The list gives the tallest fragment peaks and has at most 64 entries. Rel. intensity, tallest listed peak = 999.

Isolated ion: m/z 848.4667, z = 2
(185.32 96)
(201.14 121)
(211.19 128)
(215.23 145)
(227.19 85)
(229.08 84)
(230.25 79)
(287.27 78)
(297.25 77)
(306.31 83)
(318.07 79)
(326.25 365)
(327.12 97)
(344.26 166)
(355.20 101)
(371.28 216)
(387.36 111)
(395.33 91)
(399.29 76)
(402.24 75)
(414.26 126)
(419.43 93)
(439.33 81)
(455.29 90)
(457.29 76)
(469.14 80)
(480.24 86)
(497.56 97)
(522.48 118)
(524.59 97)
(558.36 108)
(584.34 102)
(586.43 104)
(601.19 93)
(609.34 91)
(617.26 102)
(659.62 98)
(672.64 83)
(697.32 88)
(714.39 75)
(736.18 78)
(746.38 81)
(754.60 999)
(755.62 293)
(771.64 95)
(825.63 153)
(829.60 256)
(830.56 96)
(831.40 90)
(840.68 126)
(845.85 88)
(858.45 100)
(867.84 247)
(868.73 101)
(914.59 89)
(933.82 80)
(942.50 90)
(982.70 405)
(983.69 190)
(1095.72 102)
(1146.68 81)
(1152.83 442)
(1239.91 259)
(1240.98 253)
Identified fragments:
754.60 → y(7)+
1152.83 → y(11)+
982.70 → y(9)+
326.25 → b(3)-H2O+
755.62 → y(7)+ isotope
1239.91 → y(12)+
829.60 → b(8)+
1240.98 → y(12)+ isotope
983.69 → y(9)+ isotope
344.26 → b(3)+
211.19 → b(2)-H2O+
387.36 → y(3)+
586.43 → y(5)+
1095.72 → y(10)+
830.56 → b(8)+ isotope
942.50 → b(9)+
914.59 → a(9)+
439.33 → b(4)-H2O+
457.29 → b(4)+
714.39 → b(7)+
Best candidate: EVDLSGLDIPAAQVLR
Confidence in the match: 99%
Formula: C74H126N20O25
Matched intensity: 51%
Backbone bonds with an ion: 9 of 15

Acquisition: The digestion used trypsin. The fragments were produced by HCD. Fragment masses are of low resolution, good to about 0.5 m/z.